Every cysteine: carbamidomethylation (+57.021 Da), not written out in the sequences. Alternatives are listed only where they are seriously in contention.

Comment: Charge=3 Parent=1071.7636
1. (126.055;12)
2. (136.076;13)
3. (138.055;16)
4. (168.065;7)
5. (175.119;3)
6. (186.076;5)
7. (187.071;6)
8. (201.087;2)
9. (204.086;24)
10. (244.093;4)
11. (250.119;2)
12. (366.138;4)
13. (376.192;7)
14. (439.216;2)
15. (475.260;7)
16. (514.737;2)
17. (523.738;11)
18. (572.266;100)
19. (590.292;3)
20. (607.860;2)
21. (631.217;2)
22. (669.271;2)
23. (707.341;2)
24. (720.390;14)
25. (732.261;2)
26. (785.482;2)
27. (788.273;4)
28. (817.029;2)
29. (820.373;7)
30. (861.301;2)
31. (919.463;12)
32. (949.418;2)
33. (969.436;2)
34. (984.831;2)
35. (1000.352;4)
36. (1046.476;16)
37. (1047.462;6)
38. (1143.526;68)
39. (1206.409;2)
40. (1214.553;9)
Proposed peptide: GEGEEETENN[Deamidated]DSETAENYAPPETEDVSNR
ID confidence: about even, 40%
Close rivals: GEGEEETEN[Deamidated]NDSETAENYAPPETEDVSNR (less likely, 35%); GEGEEETENNDSETAEN[Deamidated]YAPPETEDVSNR (less likely, 25%)
The doubt is over which residue is modified.
Protein's organism: Homo sapiens
Labelled peaks for the leading candidate: 572.266 = y(10)^2; 1143.526 = y(10); 1046.476 = y(9); 136.076 = immonium Y; 523.738 = y(9)^2; 1214.553 = y(11); 475.260 = y(4); 820.373 = y(7); 376.192 = y(3); 187.071 = b(2); 244.093 = b(3); 175.119 = y(1); 590.292 = y(5); 669.271 = internal-PPETED; 861.301 = b(8); 631.217 = b(6); 201.087 = internal-AE; 514.737 = y(9)-H2O^2; 949.418 = y(8); 732.261 = b(7)

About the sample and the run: Species sampled: Homo sapiens. Sample details: material: ejaculated spermatozoa. Ion dissociation was performed by HCD.